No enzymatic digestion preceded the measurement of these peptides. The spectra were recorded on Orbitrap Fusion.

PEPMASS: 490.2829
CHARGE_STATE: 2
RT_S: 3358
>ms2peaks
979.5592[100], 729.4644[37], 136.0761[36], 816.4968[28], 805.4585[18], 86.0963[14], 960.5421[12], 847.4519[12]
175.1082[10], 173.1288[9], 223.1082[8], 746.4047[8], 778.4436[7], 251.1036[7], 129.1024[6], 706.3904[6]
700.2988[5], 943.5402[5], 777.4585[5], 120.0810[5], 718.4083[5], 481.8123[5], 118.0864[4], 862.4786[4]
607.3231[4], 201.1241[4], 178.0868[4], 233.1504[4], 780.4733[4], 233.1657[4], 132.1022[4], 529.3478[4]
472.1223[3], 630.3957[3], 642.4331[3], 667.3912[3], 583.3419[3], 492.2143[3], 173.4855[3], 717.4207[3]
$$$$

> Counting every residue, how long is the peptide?
The peptide is 9 residues long.

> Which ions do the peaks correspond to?
86.0963 is immonium L/I, 118.0864 is y(1), 136.0761 is immonium Y, 173.1288 is internal SL-CO, 175.1082 is y(2), 201.1241 is internal SL, 223.1082 is a(2), 251.1036 is b(2), 529.3478 is y(5), 607.3231 is b(5), 642.4331 is y(6), 706.3904 is b(6), 729.4644 is y(7), 805.4585 is b(7), 816.4968 is y(8), 862.4786 is b(8), 979.5592 is precursor

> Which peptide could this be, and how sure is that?
YSSLRVVGV (prob. 99%)

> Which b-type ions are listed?
b2, b5, b6, b7 and b8.

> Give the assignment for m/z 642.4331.
Ion y(6) is the peak at m/z 642.4331: the last 6 residues (LRVVGV), charge 1+.